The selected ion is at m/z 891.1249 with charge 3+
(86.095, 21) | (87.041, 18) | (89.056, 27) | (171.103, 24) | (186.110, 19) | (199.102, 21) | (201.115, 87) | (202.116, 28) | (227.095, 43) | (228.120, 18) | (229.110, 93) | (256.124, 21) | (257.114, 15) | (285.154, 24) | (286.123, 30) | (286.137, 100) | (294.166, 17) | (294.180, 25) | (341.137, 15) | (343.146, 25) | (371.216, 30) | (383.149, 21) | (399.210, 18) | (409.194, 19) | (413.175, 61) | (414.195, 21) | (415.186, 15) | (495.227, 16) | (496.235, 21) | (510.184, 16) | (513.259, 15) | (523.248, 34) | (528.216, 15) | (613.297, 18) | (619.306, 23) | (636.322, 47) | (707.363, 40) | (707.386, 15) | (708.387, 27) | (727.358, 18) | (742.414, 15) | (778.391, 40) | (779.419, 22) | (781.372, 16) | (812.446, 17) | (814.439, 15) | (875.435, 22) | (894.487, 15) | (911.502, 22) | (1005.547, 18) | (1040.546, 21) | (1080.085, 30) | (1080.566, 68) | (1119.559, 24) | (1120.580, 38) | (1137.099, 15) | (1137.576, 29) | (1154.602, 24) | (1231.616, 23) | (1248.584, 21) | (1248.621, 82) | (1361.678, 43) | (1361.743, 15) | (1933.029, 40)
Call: DLGINPEWISK[+57.0215]IENLNAALNDFK (prob. 0.20); DLGINPE[+57.0215]WISKIENLNAALNDFK (prob. 0.15); another sequence or form (prob. 0.65)
The fragments leave the site open.
Assigned peaks (best match):
- 86.10: imm(L/I)
- 285.15: internal GIN
- 286.14: b3
- 294.18: y2
- 414.20: internal ALND
- 496.24: b5-NH3
- 513.26: b5
- 523.25: y4
- 613.30: internal PEWIS
- 619.31: y5-NH3
- 636.32: y5
- 707.36: y6
- 778.39: y7
- 875.44: y8-NH3
- 1005.55: y9
- 1119.56: y10
- 1137.10: y19(2+)
- 1231.62: y11-NH3
- 1248.62: y11
- 1361.68: y12
- 1933.03: y16

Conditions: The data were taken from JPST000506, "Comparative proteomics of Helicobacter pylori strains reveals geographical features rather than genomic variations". The enzyme used for digestion was trypsin.